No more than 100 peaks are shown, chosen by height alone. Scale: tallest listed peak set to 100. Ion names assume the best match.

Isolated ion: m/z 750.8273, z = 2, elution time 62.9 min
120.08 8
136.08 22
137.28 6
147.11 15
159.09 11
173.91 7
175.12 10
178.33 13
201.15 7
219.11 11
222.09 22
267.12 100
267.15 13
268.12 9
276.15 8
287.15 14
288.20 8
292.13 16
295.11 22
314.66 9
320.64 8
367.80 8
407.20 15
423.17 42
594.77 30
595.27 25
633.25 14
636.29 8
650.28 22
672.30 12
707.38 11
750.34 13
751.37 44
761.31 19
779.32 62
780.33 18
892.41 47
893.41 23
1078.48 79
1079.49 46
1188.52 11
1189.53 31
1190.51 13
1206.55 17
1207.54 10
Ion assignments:
y1 +K 147.11
y2 +E 276.15
y3 +M 407.20
y5 +QD 650.28
y6 +E 779.32
y7 +I 892.41
y8 +W 1078.48
y9 +Q 1206.55
b2 +MY 295.11
b3 +Q 423.17
y5-NH3 633.25
y6-H2O 761.31
y9-NH3 1189.53
y9-H2O²⁺ 594.77
a2 267.12
int. YQ 292.13
immonium Y 136.08
immonium W 159.09
a2 iso1 268.12
y9-H2O²⁺ iso1 595.27
y6 iso1 780.33
y7 iso1 893.41
y8 iso1 1079.49
What it could be:
#1 MYQWIEQDMEK | 0.99
Formula: C66H97N15O21S2
Calculated monoisotopic mass: 1499.6425 Da
Bonds covered: 8 of 10
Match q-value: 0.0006
From protein: 5'-nucleotidase domain-containing protein 2 (NT5DC2, Q9H857)
Location: 232-242
Precursor neutral mass: 1499.640 Da
Cleavage: one end was not made by the enzyme
Residues whose order the peaks leave open: M1-Y2, Q7-D8

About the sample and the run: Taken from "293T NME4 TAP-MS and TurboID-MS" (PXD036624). The sample was sourced from Homo sapiens. Sample conditions: strain: HEK293T; material: cells; treatment: bait: NME4. The protease used was trypsin. MS instrument: Q Exactive HF | fragmentation: HCD.